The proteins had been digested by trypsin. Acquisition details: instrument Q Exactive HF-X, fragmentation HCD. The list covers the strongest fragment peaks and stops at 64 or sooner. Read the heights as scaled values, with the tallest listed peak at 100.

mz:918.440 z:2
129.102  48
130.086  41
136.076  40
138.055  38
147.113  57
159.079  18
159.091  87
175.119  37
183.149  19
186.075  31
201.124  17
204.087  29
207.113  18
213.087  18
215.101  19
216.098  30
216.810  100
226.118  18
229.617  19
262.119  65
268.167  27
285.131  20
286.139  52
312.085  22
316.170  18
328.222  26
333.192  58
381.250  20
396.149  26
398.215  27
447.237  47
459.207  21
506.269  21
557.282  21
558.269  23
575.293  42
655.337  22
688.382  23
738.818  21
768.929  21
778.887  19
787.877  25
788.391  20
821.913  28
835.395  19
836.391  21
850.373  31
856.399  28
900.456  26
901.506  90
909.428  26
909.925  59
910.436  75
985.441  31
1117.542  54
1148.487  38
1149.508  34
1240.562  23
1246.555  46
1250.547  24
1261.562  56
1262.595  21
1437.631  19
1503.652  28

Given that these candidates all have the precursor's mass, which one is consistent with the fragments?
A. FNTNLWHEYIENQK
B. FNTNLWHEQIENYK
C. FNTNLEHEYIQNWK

Result: C, FNTNLEHEYIQNWK. Per candidate, the matched b and y ions number 3 for A, 3 for B and 12 for C.

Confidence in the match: 0.99
Annotation: 159.09 -> immonium W, 262.12 -> b(2), 909.93 -> precursor-NH3^2, 333.19 -> y(2), 147.11 -> y(1), 1261.56 -> b(10), 1117.54 -> y(8), 129.10 -> y(1)-H2O, 447.24 -> y(3), 575.29 -> y(4), 130.09 -> y(1)-NH3, 136.08 -> immonium Y, 1148.49 -> b(9), 985.44 -> b(8), 216.10 -> int(NT), 856.40 -> b(7), 909.43 -> precursor-H2O^2, 396.15 -> int(EHE), 787.88 -> y(12)^2, 558.27 -> y(4)-NH3, 688.38 -> y(5), 836.39 -> b(13)-H2O^2, 459.21 -> b(4)-H2O, 557.28 -> y(4)-H2O, 778.89 -> y(12)-H2O^2, 316.17 -> y(2)-NH3